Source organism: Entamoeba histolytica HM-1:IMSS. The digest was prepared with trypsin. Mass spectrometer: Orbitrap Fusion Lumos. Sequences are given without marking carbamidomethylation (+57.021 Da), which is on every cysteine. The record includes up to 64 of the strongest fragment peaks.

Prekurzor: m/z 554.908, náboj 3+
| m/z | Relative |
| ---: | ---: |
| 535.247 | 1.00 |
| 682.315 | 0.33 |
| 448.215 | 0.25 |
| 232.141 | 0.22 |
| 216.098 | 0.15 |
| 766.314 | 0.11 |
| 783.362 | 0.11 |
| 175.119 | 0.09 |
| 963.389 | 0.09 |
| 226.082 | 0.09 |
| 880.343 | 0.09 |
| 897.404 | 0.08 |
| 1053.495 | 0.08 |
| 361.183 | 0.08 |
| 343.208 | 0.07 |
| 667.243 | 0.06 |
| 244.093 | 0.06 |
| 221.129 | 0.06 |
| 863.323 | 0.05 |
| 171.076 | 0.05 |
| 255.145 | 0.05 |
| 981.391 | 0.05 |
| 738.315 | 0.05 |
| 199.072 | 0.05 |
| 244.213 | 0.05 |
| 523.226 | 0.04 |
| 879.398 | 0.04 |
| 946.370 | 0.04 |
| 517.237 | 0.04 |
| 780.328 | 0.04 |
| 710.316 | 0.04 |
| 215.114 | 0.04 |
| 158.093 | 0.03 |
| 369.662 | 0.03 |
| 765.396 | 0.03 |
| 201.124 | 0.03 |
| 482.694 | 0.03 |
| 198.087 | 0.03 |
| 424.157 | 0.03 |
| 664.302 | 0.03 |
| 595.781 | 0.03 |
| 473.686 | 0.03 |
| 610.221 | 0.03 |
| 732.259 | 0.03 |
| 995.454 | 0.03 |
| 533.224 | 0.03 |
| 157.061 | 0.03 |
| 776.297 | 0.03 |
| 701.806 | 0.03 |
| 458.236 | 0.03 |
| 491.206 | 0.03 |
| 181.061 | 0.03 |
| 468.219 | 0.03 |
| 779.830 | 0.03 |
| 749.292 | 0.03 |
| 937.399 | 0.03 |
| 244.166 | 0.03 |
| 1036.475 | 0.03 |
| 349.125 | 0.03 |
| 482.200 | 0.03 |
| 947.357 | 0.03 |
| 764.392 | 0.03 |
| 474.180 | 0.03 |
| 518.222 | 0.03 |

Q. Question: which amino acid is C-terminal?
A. It is arginine (R).

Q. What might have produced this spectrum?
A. {"NENDHGVNTFSSEGR": "secure"}

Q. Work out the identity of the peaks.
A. 175.119 = y1; 232.141 = y2; 361.183 = y3; 448.215 = y4; 535.247 = y5; 682.315 = y6; 783.362 = y7; 897.404 = y8; 1053.495 = y10; 595.781 = y11++; 710.316 = y13++; 244.093 = b2; 610.221 = b5; 667.243 = b6; 766.314 = b7; 491.206 = b9++; 158.093 = y1-NH3; 215.114 = y2-NH3; 517.237 = y5-H2O; 518.222 = y5-NH3; 664.302 = y6-H2O; 879.398 = y8-H2O; 1036.475 = y10-NH3; 701.806 = y13-NH3++; 226.082 = b2-H2O; 749.292 = b7-NH3; 863.323 = b8-NH3; 963.389 = b9-H2O; 482.200 = b9-H2O++; 482.694 = b9-NH3++; 216.098 = a2; 738.315 = a7; 424.157 = internal NDHG

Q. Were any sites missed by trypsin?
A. None present.

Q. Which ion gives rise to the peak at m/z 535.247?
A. The peak at m/z 535.247 is assigned to y5, which represents the last 5 residues (SSEGR), charge 1+.